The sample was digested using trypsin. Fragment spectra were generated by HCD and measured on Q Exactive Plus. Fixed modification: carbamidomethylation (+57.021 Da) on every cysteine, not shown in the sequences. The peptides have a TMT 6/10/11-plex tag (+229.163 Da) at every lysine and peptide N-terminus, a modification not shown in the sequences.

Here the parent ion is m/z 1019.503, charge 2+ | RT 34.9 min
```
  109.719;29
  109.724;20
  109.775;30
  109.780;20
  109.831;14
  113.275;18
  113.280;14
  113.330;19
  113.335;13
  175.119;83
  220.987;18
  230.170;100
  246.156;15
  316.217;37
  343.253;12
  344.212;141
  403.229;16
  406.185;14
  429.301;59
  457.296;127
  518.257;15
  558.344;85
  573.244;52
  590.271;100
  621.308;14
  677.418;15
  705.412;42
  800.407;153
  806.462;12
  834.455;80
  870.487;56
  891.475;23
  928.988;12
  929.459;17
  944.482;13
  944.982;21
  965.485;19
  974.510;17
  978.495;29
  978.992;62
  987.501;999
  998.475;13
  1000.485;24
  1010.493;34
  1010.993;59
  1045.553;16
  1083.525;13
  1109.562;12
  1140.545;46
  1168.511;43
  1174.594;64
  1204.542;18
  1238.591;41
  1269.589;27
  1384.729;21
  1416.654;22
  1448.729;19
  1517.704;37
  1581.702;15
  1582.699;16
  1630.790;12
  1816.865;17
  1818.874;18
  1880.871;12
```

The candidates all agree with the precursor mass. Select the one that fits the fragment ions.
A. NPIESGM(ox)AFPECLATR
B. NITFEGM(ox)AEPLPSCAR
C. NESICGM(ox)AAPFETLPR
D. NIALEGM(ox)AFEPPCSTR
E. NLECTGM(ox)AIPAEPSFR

Answer: B
Per candidate, the matched b and y ions number 2 for A, 16 for B, 2 for C, 6 for D and 4 for E.

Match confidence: 99%
Identified fragments: precursor-CH4SO++ 987.501; y7 800.407; b1 344.212; b2 457.296; intact tag 230.170; y5 590.271; b3 558.344; y1 175.119; b5 834.455; b9-CH4SO 1174.594; precursor-NH3++ 1010.993; a2 429.301; y5-NH3 573.244; y11-CH4SO 1140.545; b4 705.412; b9 1238.591; a1 316.217; y14-CH4SO 1517.704; precursor-H2O++ 1010.493; y12-CH4SO 1269.589; y9 1000.485; b6 891.475; y13-CH4SO 1416.654; b11-CH4SO 1384.729; b11 1448.729; y11 1204.542; b7-CH4SO 974.510; y14 isotope 1582.699; b8-CH4SO 1045.553; y2 246.156; a4 677.418; y14 1581.702; y3 406.185; y10-CH4SO 1083.525; a5 806.462; y15-CH4SO 1630.790